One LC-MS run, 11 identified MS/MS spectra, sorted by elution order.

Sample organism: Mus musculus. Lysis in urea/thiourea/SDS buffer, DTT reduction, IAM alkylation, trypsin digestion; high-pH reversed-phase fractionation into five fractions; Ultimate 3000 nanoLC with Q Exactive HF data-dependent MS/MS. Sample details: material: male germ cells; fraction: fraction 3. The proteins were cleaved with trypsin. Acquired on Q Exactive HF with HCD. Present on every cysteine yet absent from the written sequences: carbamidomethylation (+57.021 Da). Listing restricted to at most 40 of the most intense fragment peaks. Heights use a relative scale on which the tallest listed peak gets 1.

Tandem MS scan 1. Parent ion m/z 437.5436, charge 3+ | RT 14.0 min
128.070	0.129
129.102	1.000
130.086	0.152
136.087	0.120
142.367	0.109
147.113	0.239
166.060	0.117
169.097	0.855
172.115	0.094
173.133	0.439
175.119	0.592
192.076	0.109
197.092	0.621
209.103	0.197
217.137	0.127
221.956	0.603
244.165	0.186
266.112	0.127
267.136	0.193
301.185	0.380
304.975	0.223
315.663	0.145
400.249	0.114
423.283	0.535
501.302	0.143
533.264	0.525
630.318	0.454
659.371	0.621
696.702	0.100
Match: AHTFSHPPSSSR
Assignment confidence: 90%
Also possible: nothing close
Assignments:
| m/z | ion |
|---|---|
| 175.119 | y(1) |
| 533.264 | y(5) |
| 267.136 | y(5)²⁺ |
| 630.318 | y(6) |
| 315.663 | y(6)²⁺ |
| 209.103 | b(2) |

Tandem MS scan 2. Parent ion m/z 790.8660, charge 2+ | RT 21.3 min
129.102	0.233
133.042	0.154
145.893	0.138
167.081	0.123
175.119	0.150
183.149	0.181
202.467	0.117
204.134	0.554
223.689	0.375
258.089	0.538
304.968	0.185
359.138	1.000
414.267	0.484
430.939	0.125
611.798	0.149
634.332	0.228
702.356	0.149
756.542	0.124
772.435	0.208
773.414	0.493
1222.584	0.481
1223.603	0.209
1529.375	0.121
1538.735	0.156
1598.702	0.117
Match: CPTPSAQHGACPLGK
Assignment confidence: 90%
Also possible: nothing close
Assignments:
| m/z | ion |
|---|---|
| 204.134 | y(2) |
| 414.267 | y(4) |
| 702.356 | y(7) |
| 1222.584 | y(12) |
| 611.798 | y(12)²⁺ |
| 258.089 | b(2) |
| 359.138 | b(3) |
| 129.102 | y(1)-H2O |
| 133.042 | a(1) |

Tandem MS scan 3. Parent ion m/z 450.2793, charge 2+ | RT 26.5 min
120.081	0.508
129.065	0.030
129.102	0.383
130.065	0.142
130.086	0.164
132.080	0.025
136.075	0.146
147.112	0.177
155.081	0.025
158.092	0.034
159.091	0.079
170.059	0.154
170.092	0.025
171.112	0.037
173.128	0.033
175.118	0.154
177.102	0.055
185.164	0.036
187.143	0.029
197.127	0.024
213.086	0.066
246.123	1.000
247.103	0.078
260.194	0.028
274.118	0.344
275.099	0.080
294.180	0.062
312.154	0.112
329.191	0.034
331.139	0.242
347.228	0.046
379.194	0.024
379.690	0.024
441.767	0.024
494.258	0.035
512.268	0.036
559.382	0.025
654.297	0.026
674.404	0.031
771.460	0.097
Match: KPDVISIK
Assignment confidence: 90%
Also possible: nothing close
Assignments:
| m/z | ion |
|---|---|
| 147.112 | y(1) |
| 260.194 | y(2) |
| 347.228 | y(3) |
| 559.382 | y(5) |
| 674.404 | y(6) |
| 771.460 | y(7) |
| 129.102 | y(1)-H2O |
| 130.086 | y(1)-NH3 |
| 329.191 | y(6)-NH3²⁺ |
| 441.767 | prec-NH3²⁺ |

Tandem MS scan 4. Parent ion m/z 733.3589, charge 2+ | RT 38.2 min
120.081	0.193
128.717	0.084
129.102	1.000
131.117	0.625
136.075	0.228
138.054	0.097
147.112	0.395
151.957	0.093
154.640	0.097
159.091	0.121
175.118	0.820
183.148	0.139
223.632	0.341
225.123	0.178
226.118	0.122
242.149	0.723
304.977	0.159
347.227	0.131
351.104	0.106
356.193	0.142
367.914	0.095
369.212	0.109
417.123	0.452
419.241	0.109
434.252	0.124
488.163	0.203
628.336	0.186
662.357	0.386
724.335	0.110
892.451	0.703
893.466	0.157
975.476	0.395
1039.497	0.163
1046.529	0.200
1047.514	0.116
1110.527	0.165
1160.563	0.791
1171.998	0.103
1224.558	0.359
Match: LQNAM(+15.99)TESGVMLR
Assignment confidence: 99%
Also possible: nothing close
Assignments:
| m/z | ion |
|---|---|
| 175.118 | y(1) |
| 419.241 | y(3) |
| 662.357 | y(6) |
| 892.451 | y(8) |
| 1039.497 | y(9) |
| 1110.527 | y(10) |
| 1224.558 | y(11) |
| 242.149 | b(2) |
| 356.193 | b(3) |
| 1046.529 | y(10)-CH4SO |
| 1160.563 | y(11)-CH4SO |
| 225.123 | b(2)-NH3 |

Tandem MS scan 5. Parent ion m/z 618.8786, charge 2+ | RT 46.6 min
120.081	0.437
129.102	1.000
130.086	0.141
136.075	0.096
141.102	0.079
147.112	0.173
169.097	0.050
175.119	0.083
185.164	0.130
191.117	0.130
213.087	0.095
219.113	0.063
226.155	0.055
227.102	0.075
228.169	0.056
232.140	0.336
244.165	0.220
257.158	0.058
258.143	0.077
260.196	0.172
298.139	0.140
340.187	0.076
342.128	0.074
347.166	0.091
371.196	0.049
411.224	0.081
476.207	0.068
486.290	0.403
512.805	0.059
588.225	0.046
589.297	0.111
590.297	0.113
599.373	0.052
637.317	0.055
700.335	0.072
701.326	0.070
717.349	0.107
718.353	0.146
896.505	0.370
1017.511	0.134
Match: LVKPAEIPELK
Assignment confidence: 99%
Also possible: nothing close
Assignments:
| m/z | ion |
|---|---|
| 147.112 | y(1) |
| 260.196 | y(2) |
| 486.290 | y(4) |
| 599.373 | y(5) |
| 896.505 | y(8) |
| 512.805 | y(9)²⁺ |
| 129.102 | y(1)-H2O |
| 130.086 | y(1)-NH3 |
| 185.164 | a(2) |
| 298.139 | internal PAE |
| 340.187 | internal EIP |
| 411.224 | internal PAEI |
| 637.317 | internal PAEIPE |

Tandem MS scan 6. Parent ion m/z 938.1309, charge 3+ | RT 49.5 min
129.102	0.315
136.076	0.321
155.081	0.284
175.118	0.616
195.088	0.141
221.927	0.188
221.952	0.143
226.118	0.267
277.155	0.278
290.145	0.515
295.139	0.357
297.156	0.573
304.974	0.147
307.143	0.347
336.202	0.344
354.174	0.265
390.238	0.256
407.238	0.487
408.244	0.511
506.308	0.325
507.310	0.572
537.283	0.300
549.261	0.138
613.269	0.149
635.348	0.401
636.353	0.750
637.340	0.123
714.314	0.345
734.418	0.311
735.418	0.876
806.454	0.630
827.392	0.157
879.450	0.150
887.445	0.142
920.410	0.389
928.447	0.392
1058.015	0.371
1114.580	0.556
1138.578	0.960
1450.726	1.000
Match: GSSGPAQINQVVSHPSQPLTITAHDDR
Assignment confidence: 90%
Also possible: nothing close
Assignments:
| m/z | ion |
|---|---|
| 175.118 | y(1) |
| 290.145 | y(2) |
| 613.269 | y(5) |
| 307.143 | y(5)²⁺ |
| 714.314 | y(6) |
| 827.392 | y(7) |
| 928.447 | y(8) |
| 1450.726 | y(13) |
| 887.445 | y(16)²⁺ |
| 1058.015 | y(19)²⁺ |
| 1114.580 | y(20)²⁺ |
| 1138.578 | b(12) |
| 226.118 | internal GPA |
| 297.156 | internal PAQ |
| 354.174 | internal GPAQ |

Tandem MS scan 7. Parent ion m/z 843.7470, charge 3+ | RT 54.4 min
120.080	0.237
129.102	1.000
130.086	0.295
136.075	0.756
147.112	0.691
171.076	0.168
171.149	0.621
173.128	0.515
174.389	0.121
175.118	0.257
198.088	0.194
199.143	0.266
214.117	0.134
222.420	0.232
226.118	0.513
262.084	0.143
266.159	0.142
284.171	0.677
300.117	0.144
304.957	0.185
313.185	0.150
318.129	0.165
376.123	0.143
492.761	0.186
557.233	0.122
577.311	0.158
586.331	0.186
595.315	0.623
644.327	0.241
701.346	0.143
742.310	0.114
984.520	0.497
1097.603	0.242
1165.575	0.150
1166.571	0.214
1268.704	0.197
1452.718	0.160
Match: VVNM(+15.99)NQQSDTADLLGGFKPVDHK
Assignment confidence: 90%
Also possible: nothing close
Assignments:
| m/z | ion |
|---|---|
| 147.112 | y(1) |
| 284.171 | y(2) |
| 595.315 | y(5) |
| 984.520 | y(9) |
| 492.761 | y(9)²⁺ |
| 1097.603 | y(10) |
| 199.143 | b(2) |
| 313.185 | b(3) |
| 129.102 | y(1)-H2O |
| 130.086 | y(1)-NH3 |
| 266.159 | y(2)-H2O |
| 577.311 | y(5)-H2O |
| 557.233 | b(5)-NH3 |
| 171.149 | a(2) |
| 214.117 | internal VN |
| 262.084 | internal NM(+15.99) |
| 120.080 | immonium F |

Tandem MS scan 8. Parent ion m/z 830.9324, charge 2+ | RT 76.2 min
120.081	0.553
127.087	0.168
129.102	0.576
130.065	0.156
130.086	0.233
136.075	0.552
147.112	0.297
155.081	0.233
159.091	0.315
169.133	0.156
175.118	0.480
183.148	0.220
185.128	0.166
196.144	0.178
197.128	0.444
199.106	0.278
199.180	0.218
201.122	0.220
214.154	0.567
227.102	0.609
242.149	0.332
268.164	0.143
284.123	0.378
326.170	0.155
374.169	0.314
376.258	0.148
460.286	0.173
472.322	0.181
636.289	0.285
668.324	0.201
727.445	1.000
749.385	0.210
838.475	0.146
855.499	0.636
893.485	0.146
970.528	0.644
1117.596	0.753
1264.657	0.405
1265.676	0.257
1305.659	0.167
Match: LGPEFFDQPAVTLAR
Assignment confidence: 99%
Also possible: nothing close
Assignments:
| m/z | ion |
|---|---|
| 175.118 | y(1) |
| 460.286 | y(4) |
| 727.445 | y(7) |
| 855.499 | y(8) |
| 970.528 | y(9) |
| 1117.596 | y(10) |
| 1264.657 | y(11) |
| 268.164 | b(3) |
| 838.475 | y(8)-NH3 |
| 284.123 | internal GPE |
| 374.169 | internal PEF |
| 120.081 | immonium F |

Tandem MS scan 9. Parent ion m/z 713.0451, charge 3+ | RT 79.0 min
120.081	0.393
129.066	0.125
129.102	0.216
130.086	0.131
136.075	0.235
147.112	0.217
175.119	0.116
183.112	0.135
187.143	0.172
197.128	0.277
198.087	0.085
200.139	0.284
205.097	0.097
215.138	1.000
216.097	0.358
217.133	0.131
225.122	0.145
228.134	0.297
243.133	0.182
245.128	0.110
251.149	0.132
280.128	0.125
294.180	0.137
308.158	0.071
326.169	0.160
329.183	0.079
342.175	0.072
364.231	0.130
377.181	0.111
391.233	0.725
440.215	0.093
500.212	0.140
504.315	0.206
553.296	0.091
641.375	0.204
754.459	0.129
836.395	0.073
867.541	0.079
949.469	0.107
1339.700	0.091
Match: ELTNLNLNDNELIHLPFK
Assignment confidence: 99%
Also possible: nothing close
Assignments:
| m/z | ion |
|---|---|
| 147.112 | y(1) |
| 294.180 | y(2) |
| 391.233 | y(3) |
| 504.315 | y(4) |
| 641.375 | y(5) |
| 754.459 | y(6) |
| 867.541 | y(7) |
| 1339.700 | y(11) |
| 243.133 | b(2) |
| 129.102 | y(1)-H2O |
| 130.086 | y(1)-NH3 |
| 225.122 | b(2)-H2O |
| 326.169 | b(3)-H2O |
| 440.215 | b(4)-H2O |
| 553.296 | b(5)-H2O |
| 215.138 | a(2) |
| 198.087 | internal TN-H2O |
| 200.139 | internal NL-CO |
| 216.097 | internal TN |
| 217.133 | internal PF-CO |
| 228.134 | internal NL |
| 245.128 | internal PF |
| 251.149 | internal IH |
| 329.183 | internal LTN |
| 342.175 | internal NLN |
| 364.231 | internal LIH |
| 120.081 | immonium F |

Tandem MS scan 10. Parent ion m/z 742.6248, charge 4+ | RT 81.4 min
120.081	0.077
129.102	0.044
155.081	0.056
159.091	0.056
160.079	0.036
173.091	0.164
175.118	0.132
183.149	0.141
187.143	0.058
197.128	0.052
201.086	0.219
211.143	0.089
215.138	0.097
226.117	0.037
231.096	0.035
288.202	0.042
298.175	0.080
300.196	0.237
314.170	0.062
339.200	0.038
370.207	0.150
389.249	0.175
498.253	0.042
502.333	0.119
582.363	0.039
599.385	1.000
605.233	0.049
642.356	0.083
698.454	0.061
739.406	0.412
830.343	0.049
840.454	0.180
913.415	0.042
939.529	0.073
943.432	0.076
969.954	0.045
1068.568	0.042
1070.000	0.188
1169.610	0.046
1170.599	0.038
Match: AELTTLLEQWEKDHGSGQDMVPILTR
Assignment confidence: 90%
Also possible: nothing close
Assignments:
| m/z | ion |
|---|---|
| 175.118 | y(1) |
| 389.249 | y(3) |
| 502.333 | y(4) |
| 599.385 | y(5) |
| 300.196 | y(5)²⁺ |
| 698.454 | y(6) |
| 201.086 | b(2) |
| 314.170 | b(3) |
| 1070.000 | b(19)²⁺ |
| 582.363 | y(5)-NH3 |
| 498.253 | b(5)-H2O |
| 173.091 | a(2) |
| 183.149 | internal PI-CO |
| 187.143 | internal LT-CO |
| 197.128 | internal VP |
| 211.143 | internal PI |
| 215.138 | internal LT |
| 159.091 | immonium W |

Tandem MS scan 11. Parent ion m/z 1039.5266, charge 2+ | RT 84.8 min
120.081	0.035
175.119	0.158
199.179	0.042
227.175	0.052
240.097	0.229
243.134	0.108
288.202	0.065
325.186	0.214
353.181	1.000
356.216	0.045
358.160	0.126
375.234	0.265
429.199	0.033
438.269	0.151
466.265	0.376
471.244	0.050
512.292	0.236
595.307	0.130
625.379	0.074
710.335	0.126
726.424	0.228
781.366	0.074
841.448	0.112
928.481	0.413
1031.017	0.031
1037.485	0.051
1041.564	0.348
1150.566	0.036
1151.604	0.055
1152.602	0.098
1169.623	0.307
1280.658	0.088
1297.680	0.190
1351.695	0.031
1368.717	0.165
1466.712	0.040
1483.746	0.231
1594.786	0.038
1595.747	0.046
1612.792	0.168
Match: (-17.03)-QQLLEDAQQLSDTLHSLR
Assignment confidence: 99%
Also possible: nothing close
Assignments:
| m/z | ion |
|---|---|
| 175.119 | y(1) |
| 288.202 | y(2) |
| 375.234 | y(3) |
| 512.292 | y(4) |
| 625.379 | y(5) |
| 726.424 | y(6) |
| 841.448 | y(7) |
| 928.481 | y(8) |
| 1041.564 | y(9) |
| 1169.623 | y(10) |
| 1297.680 | y(11) |
| 1368.717 | y(12) |
| 1483.746 | y(13) |
| 1612.792 | y(14) |
| 240.097 | b(2) |
| 353.181 | b(3) |
| 466.265 | b(4) |
| 595.307 | b(5) |
| 710.335 | b(6) |
| 781.366 | b(7) |
| 1037.485 | b(9) |
| 1150.566 | b(10) |
| 1151.604 | y(10)-H2O |
| 1152.602 | y(10)-NH3 |
| 1280.658 | y(11)-NH3 |
| 1351.695 | y(12)-NH3 |
| 1466.712 | y(13)-NH3 |
| 1594.786 | y(14)-H2O |
| 1595.747 | y(14)-NH3 |
| 325.186 | a(3) |
| 438.269 | a(4) |
| 1031.017 | prec-NH3²⁺ |
| 199.179 | internal LL-CO |
| 227.175 | internal LL |
| 243.134 | internal LE |
| 356.216 | internal LLE |
| 358.160 | internal LED |
| 429.199 | internal LEDA |
| 471.244 | internal LLED |